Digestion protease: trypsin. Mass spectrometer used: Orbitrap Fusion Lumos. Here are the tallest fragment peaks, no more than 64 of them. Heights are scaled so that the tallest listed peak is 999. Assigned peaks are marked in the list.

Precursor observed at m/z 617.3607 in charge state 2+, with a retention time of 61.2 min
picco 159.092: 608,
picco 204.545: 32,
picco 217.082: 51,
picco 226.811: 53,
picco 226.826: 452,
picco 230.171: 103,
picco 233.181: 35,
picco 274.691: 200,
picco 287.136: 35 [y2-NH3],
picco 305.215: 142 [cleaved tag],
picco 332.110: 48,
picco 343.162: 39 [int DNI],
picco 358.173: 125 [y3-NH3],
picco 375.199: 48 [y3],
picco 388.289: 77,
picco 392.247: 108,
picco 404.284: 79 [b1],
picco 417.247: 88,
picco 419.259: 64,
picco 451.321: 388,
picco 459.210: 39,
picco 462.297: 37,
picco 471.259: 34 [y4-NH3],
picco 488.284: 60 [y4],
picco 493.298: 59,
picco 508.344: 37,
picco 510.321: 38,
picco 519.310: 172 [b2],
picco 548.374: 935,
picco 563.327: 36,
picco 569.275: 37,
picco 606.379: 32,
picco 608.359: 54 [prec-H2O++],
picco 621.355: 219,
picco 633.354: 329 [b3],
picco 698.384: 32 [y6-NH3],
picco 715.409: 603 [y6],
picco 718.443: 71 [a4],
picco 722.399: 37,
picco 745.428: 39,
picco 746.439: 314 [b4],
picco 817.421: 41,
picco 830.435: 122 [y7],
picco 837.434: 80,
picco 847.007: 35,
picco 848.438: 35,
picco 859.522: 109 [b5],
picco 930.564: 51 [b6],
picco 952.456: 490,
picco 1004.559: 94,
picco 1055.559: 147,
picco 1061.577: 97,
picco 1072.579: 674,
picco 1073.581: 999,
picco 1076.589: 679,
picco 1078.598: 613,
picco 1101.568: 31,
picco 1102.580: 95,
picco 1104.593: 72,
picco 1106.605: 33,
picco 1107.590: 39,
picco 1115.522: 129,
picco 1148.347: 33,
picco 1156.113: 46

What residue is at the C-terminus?
Arginine, written R.

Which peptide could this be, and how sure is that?
(+304.21)-VDNILAER, fairly confident / (+304.21)-VDNIIAER, doubtful
Leucine and isoleucine cannot be told apart here.

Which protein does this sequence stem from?
Prepilin-type N-terminal cleavage/methylation domain-containing protein (Bd2724, Q6MJP6), residues 50 to 57.